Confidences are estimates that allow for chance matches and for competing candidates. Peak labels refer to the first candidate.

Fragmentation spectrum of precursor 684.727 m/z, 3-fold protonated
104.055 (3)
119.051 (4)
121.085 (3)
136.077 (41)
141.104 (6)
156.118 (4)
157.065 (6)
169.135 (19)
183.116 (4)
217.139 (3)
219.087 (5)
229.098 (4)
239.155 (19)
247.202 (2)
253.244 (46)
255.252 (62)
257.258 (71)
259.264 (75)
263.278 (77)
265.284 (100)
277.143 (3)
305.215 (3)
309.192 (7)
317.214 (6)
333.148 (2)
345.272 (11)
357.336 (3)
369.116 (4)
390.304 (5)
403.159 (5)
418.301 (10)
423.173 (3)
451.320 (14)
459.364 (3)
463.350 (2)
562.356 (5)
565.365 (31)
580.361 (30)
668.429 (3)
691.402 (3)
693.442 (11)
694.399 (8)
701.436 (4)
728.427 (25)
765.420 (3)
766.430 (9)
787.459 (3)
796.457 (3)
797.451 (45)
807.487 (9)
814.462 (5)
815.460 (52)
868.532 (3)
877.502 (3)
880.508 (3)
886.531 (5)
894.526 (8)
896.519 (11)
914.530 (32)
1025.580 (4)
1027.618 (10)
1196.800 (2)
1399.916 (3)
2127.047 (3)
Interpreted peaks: imm(M) at 104.055, imm(Y) at 136.077, cleaved tag at 305.215, a1 at 390.304, b1 at 418.301, y1 at 451.320, y2-H2O at 562.356, b2 at 565.365, y2 at 580.361, y3 at 693.442, b3 at 728.427, b4-H2O at 797.451, y4 at 807.487, b4 at 815.460, y5-NH3 at 877.502, a5 at 886.531, y5 at 894.526, b5-H2O at 896.519, b5 at 914.530, b6 at 1027.618
Best hit: (tmtpro)-LFYSVLMSNIEK(tmtpro) [99%]
Formula: C83[13C]14H156N16[15N]4O25S; Cleavages seen: 11 of 11; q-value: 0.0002; Measured neutral mass: 2051.159 Da; Residues whose order the peaks leave open: none

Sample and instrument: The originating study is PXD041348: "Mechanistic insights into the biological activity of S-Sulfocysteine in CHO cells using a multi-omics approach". Origin (species): Cricetulus griseus. Sample details: run type: fraction series; strain: CHO-K1 GS; material: cells; extract: tryptic peptides, high pH reversed-phase fraction; fraction: fraction 4. Protease for the digest: trypsin. What were the spectra measured on? timsTOF Pro.